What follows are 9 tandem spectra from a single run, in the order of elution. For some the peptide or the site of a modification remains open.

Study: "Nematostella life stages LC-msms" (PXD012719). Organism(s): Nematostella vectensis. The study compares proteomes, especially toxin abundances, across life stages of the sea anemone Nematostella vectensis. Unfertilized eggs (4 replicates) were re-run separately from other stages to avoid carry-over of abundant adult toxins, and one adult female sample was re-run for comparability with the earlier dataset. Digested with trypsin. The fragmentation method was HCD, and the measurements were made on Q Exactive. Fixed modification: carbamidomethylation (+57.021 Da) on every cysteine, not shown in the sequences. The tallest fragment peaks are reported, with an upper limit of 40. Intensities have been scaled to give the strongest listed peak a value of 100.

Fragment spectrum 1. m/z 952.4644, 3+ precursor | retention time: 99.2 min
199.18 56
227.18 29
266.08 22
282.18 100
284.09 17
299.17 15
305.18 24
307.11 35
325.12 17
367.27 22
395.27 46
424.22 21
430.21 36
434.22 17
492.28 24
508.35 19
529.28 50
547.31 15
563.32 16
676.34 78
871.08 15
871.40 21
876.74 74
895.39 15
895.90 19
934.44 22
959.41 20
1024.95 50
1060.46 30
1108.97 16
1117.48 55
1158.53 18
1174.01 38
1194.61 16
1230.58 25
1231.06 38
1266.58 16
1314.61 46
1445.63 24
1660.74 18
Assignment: ILPALLNAMQESQGTESHEEELESAK isolated at M+1
Conf.: 99%
Modifications: none
Backbone bonds with an ion: 16 of 25
Measured neutral mass: 2854.371 Da (M+1 peak)
Interpreted peaks:
a2 199.18
b2 227.18
int(LPA) 282.18
int(LNA) 299.17
y3 305.18
a4 367.27
b4 395.27
y4 434.22
b5 508.35
y5 547.31
y6 676.34
y24^3 876.74
y16^2 895.39
y16^2 iso1 895.90
y8 934.44
y17^2 959.41
y18^2 1024.95
y19^2 1060.46
y20-17^2 1108.97
y20^2 1117.48
y10 1158.53
y21^2 1174.01
y22^2 1230.58
b23-18^2 1266.58
y24^2 1314.61
y13 1445.63
y15 1660.74

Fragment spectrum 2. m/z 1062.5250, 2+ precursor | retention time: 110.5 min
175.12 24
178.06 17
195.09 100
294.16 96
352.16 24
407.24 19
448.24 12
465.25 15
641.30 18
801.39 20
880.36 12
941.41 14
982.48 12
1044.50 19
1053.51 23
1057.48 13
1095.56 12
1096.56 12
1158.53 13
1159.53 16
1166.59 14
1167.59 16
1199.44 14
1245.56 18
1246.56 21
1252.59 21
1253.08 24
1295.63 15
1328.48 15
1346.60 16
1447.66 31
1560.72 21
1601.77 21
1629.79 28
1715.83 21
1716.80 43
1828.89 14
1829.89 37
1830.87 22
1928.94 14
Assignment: GHVLSGNYQ[Deamidated]ALYEEIAAMR isolated at M+1
Conf.: 55%
Runners-up: GHVLSGNYQALYEEIAAMR isolated at M+2 (confidence 30%)
Deamidation and a 13C precursor both add about 1 Da.
Measured neutral mass: 2123.035 Da (M+1 peak)
Interpreted peaks (top candidate):
y1 175.12
b2 195.09
b3 294.16
b4 407.24
y4 448.24
y7-18 801.39
y8 982.48
precursor-17^2 1053.51
y9 1095.56
y9 iso1 1096.56
y10 1166.59
y10 iso1 1167.59
y11 1295.63
y14 1629.79
y15 1716.80
y16 1829.89
y17 1928.94

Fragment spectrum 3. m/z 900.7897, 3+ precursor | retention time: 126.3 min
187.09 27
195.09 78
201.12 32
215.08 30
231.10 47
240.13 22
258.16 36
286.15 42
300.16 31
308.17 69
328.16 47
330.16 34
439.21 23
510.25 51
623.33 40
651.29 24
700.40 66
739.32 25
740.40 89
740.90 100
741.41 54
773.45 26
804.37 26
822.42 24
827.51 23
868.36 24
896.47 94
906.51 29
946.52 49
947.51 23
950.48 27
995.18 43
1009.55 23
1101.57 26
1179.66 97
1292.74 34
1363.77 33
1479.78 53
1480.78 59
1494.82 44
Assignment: SCEEDLAKAEPALLAAQEALNTLNK isolated at M+1
Conf.: 35%
Measured neutral mass: 2699.347 Da (M+1 peak)
Interpreted peaks:
b12^2 651.29
y7 773.45
y10 1101.57

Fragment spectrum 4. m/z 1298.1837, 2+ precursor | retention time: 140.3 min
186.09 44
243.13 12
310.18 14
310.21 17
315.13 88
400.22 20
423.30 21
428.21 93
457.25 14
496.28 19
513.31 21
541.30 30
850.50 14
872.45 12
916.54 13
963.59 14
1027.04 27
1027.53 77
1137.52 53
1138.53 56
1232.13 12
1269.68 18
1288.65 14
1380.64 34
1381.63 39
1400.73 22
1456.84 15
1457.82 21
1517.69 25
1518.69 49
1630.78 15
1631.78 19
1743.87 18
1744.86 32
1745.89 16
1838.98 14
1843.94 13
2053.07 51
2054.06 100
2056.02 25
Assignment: GQEIIPIVLIHGWPGSYFEFYK isolated at M+2
Conf.: 99%
Modifications: none
Backbone bonds with an ion: 11 of 21
Measured neutral mass: 2594.353 Da (M+2 peak)
Interpreted peaks:
b2 186.09
int(EI) 243.13
y2 310.18
int(PIV) 310.21
b3 315.13
a4 400.22
int(IPIV) 423.30
b4 428.21
y3 457.25
a5 513.31
b5 541.30
b8 850.50
b9 963.59
y17^2 1027.04
y17^2 iso1 1027.53
y9 1137.52
y9 iso1 1138.53
precursor-17^2 1288.65
y11 1380.64
b13 1456.84
y12 1517.69
y12 iso1 1518.69
y13 1630.78
y13 iso1 1631.78
y14 1743.87
y14 iso1 1744.86
y17 2053.07
y17 iso1 2054.06

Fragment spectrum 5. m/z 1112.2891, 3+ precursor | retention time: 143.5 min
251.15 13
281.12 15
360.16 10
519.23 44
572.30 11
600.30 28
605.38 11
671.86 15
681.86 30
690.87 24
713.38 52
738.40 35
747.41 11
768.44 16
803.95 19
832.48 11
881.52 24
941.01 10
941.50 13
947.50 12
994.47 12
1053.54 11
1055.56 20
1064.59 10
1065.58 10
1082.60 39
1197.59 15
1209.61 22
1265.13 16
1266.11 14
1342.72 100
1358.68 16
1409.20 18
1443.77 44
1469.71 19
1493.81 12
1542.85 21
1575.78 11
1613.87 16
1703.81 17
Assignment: HLILQYISNPNSIILAVTPANIDLATSEALK isolated at M+2
Conf.: 90%
Modifications: none
Backbone bonds with an ion: 14 of 30
Measured neutral mass: 3333.845 Da (M+2 peak)
Interpreted peaks:
b2 251.15
b5 605.38
y13^2 671.86
b12-18^2 681.86
b12^2 690.87
y14-18^2 713.38
b13-18^2 738.40
b13^2 747.41
b6 768.44
b14^2 803.95
y8 832.48
b7 881.52
y9 947.50
b9-18 1064.59
b9-18 iso1 1065.58
b9 1082.60
y13 1342.72
y14 1443.77
b13 1493.81
y15 1542.85
y16 1613.87

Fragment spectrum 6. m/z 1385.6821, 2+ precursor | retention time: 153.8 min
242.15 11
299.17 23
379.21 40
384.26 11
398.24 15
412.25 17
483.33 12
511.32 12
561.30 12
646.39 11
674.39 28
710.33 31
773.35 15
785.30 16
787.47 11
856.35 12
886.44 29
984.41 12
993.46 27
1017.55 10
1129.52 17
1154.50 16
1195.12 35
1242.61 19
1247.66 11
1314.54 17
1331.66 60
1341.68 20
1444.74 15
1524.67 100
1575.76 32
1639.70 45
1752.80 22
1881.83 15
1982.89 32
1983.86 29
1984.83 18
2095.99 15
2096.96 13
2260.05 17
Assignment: GLGAIVYITEIDPICGLQACMDGFR isolated at M+1
Conf.: 99%
Modifications: only the fixed ones
Backbone bonds with an ion: 15 of 24
Measured neutral mass: 2769.350 Da (M+1 peak)
Interpreted peaks:
int(LQ) 242.15
b4 299.17
y3 379.21
a5 384.26
b5 412.25
a6 483.33
b6 511.32
a7 646.39
b7 674.39
y6 785.30
b8 787.47
y7 856.35
y8 984.41
b10 1017.55
y10 1154.50
y11 1314.54
y13 1524.67
y14 1639.70
y15 1752.80
y16 1881.83
y17 1982.89
y18 2095.99

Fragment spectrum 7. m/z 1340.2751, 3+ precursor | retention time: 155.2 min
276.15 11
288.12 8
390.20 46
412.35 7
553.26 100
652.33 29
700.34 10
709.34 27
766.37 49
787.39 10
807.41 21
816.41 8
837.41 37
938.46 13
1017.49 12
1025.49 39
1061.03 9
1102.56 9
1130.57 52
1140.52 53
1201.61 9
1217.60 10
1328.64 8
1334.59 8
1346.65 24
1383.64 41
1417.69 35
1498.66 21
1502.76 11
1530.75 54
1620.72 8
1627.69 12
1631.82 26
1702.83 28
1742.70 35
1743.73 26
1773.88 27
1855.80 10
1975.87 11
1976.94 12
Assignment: LSTEAERETISEALTAASDWLDEDGWDSTANVYNEK isolated at M+2
Conf.: 99%
Modifications: none
Backbone bonds with an ion: 24 of 35
Measured neutral mass: 4017.803 Da (M+2 peak)
Interpreted peaks:
y2 276.15
int(SEA) 288.12
y3 390.20
y4 553.26
y5 652.33
b13-18^2 700.34
b13^2 709.34
y6 766.37
b7 787.39
b15-18^2 807.41
b15^2 816.41
y7 837.41
y8 938.46
b9 1017.49
y9 1025.49
b10 1130.57
y10 1140.52
b11 1217.60
b12-18 1328.64
b12 1346.65
y12 1383.64
b13 1417.69
y13 1498.66
a14 1502.76
b14 1530.75
y14 1627.69
b15 1631.82
b16 1702.83
y15 1742.70
b17 1773.88
y16 1855.80

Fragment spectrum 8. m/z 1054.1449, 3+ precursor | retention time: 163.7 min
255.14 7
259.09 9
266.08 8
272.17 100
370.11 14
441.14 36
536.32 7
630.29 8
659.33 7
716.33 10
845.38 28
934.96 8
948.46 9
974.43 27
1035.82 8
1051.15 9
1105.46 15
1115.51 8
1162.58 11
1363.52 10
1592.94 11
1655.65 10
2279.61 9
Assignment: GIDSPYLMATLIDIYEEEMEENNSEPR isolated at M+2
Conf.: 90%
Modifications: none
Backbone bonds with an ion: 8 of 26
Measured neutral mass: 3159.413 Da (M+2 peak)
Interpreted peaks:
y2-17 255.14
int(EE) 259.09
y2 272.17
y6 716.33
y7 845.38
b9 948.46
y8 974.43
y9 1105.46
b11 1162.58
y13 1655.65

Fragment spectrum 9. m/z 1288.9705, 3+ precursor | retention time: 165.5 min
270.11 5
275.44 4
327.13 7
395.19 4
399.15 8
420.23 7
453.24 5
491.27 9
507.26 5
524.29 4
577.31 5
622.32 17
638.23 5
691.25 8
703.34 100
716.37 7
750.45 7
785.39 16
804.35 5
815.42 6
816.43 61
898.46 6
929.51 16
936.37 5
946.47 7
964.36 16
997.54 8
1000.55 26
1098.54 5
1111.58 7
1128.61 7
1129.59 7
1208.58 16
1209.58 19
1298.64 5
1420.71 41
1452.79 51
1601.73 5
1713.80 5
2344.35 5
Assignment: SLPDNIYLVMSTLPGDEYECLPNLQAILPDACLK isolated at M+2
Conf.: 90%
Modifications: only the fixed ones
Backbone bonds with an ion: 9 of 33
Measured neutral mass: 3863.890 Da (M+2 peak)
Interpreted peaks:
int(PGD) 270.11
int(PDN) 327.13
int(PGDE) 399.15
y3 420.23
int(PNLQ) 453.24
y4 491.27
int(PNLQA) 524.29
b6-18 622.32
y6 703.34
b7-18 785.39
y7 816.43
b8-18 898.46
y8 929.51
b9-18 997.54
y9 1000.55
y10-17 1111.58
y10 1128.61
y21^2 1208.58
y13 1452.79